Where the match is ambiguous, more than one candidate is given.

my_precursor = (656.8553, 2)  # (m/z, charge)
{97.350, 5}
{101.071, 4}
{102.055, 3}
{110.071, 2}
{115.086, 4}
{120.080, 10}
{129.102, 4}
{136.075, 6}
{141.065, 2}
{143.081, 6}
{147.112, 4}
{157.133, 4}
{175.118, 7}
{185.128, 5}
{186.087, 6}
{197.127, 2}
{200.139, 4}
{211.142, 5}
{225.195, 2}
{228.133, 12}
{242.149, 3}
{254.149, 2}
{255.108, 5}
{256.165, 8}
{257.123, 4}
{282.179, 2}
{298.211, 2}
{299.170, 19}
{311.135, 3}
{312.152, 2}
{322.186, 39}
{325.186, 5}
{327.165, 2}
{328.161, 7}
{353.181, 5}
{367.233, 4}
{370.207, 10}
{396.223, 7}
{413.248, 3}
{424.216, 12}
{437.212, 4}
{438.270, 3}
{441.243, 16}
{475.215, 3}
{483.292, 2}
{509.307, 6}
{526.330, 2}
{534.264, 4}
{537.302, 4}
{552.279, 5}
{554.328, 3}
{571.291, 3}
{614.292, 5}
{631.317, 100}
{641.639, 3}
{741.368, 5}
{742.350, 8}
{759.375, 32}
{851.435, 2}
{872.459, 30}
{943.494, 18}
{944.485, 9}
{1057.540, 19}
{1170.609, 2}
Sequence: AALNALQPPDFR
Probability correct: 99%
Formula: C59H93N17O17 | Calculated mass: 1311.6935 Da | Precursor error: +1.9 ppm | Source protein: Vacuolar ATPase assembly factor VMA21 (VMA21, A0A8C0SL72) | Species: Canis lupus | Measured neutral mass: 1311.696 Da
Ion assignments: {"101.071": "Imm-Q", "115.086": "a2", "120.080": "Imm-F", "143.081": "b2", "157.133": "int AL-28", "175.118": "y1", "185.128": "int AL", "186.087": "int NA", "200.139": "int LN-28", "228.133": "int LN", "242.149": "int LQ", "256.165": "b3", "299.170": "int ALN", "322.186": "y2", "353.181": "b4-17", "370.207": "b4", "413.248": "a5", "424.216": "b5-17", "437.212": "y3", "441.243": "b5", "526.330": "a6", "534.264": "y4", "537.302": "b6-17", "554.328": "b6", "614.292": "y5-17", "631.317": "y5", "741.368": "y6-18", "742.350": "y6-17", "759.375": "y6", "872.459": "y7", "943.494": "y8", "1057.540": "y9"}

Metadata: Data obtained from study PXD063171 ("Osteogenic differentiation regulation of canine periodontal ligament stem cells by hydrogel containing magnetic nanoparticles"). The material is from Canis lupus lupus. Recorded for this sample: material: periodontal ligament stem cells. The digesting enzyme was trypsin. Recorded on Q Exactive.